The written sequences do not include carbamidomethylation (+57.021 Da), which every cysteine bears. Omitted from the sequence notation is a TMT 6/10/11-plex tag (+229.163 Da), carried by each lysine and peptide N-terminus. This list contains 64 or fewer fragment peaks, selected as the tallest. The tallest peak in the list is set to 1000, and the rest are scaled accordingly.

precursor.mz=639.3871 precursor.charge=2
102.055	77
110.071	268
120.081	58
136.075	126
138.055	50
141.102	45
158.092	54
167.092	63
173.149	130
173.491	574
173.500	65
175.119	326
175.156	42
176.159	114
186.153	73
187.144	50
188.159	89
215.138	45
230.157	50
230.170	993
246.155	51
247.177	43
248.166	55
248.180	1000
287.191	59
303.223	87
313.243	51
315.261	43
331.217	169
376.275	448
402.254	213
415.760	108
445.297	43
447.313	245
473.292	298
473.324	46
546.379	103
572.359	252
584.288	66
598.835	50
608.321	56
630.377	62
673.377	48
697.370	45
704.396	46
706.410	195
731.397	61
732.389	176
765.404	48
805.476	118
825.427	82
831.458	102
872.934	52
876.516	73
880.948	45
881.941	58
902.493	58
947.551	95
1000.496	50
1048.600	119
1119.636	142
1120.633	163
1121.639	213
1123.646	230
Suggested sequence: TAAVCVAK
Assignment confidence: 0.99
Modifications: only the fixed ones
Calculated monoisotopic mass: 1276.7579 Da
Error: +1.4 ppm
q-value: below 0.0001
Measured neutral mass: 1276.760 Da
Peak labels:
102.055	77 [unassigned]
110.071	268 [unassigned]
120.081	58 [unassigned]
136.075	126 [unassigned]
138.055	50 [unassigned]
141.102	45 [unassigned]
158.092	54 [unassigned]
167.092	63 [unassigned]
173.149	130 [unassigned]
173.491	574 [unassigned]
173.500	65 [unassigned]
175.119	326 [unassigned]
175.156	42 [unassigned]
176.159	114 [unassigned]
186.153	73 [unassigned]
187.144	50 [unassigned]
188.159	89 [unassigned]
215.138	45 [unassigned]
230.157	50 [unassigned]
230.170	993 [whole tag]
246.155	51 [unassigned]
247.177	43 [unassigned]
248.166	55 [unassigned]
248.180	1000 [unassigned]
287.191	59 [unassigned]
303.223	87 [a1]
313.243	51 [unassigned]
315.261	43 [unassigned]
331.217	169 [b1]
376.275	448 [y1]
402.254	213 [b2]
415.760	108 [unassigned]
445.297	43 [a3]
447.313	245 [y2]
473.292	298 [b3]
473.324	46 [unassigned]
546.379	103 [y3]
572.359	252 [b4]
584.288	66 [unassigned]
598.835	50 [unassigned]
608.321	56 [unassigned]
630.377	62 [precursor-H2O^2]
673.377	48 [unassigned]
697.370	45 [unassigned]
704.396	46 [a5]
706.410	195 [y4]
731.397	61 [unassigned]
732.389	176 [b5]
765.404	48 [unassigned]
805.476	118 [y5]
825.427	82 [unassigned]
831.458	102 [b6]
872.934	52 [unassigned]
876.516	73 [y6]
880.948	45 [unassigned]
881.941	58 [unassigned]
902.493	58 [b7]
947.551	95 [y7]
1000.496	50 [unassigned]
1048.600	119 [unassigned]
1119.636	142 [unassigned]
1120.633	163 [unassigned]
1121.639	213 [unassigned]
1123.646	230 [unassigned]

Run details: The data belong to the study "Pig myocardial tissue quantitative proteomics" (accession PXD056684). Biological source: Sus scrofa domesticus. Sample conditions: strain: Large White; material: myocardial tissue. The protease used was trypsin. Mass spectrometer Orbitrap Fusion, fragmentation HCD.